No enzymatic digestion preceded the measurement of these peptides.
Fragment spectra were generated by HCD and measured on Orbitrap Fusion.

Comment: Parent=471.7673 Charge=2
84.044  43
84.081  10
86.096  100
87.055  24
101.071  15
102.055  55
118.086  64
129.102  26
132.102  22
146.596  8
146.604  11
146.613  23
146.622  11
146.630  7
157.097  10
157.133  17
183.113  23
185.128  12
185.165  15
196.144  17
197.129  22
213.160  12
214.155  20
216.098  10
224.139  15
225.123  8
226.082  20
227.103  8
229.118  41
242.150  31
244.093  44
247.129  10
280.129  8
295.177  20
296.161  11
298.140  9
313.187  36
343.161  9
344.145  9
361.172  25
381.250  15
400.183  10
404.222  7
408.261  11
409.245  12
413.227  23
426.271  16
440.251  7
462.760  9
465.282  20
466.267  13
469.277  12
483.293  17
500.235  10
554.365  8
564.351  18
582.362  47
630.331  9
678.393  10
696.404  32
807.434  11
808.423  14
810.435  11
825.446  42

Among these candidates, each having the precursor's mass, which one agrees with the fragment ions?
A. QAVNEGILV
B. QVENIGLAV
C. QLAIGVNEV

C = QLAIGVNEV. Tally of matched b and y ions: 2 for A, 2 for B and 10 for C.

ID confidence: 99%
Assignments: 118.086 y1, 247.129 y2, 361.172 y3, 242.150 b2, 313.187 b3, 426.271 b4, 483.293 b5, 582.362 b6, 696.404 b7, 825.446 b8, 229.118 y2-H2O, 343.161 y3-H2O, 344.145 y3-NH3, 500.235 y5-NH3, 224.139 b2-H2O, 225.123 b2-NH3, 295.177 b3-H2O, 296.161 b3-NH3, 408.261 b4-H2O, 409.245 b4-NH3, 465.282 b5-H2O, 466.267 b5-NH3, 564.351 b6-H2O, 678.393 b7-H2O, 807.434 b8-H2O, 808.423 b8-NH3, 101.071 a1, 214.155 a2, 554.365 a6, 462.760 prec-H2O^2, 129.102 int GV-CO, 157.097 int GV, 157.133 int LA-CO, 185.128 int LA, 216.098 int NE-CO, 226.082 int NE-H2O, 244.093 int NE, 400.183 int GVNE, 84.044 Imm-E-H2O, 86.096 Imm-L/I, 87.055 Imm-N, 102.055 Imm-E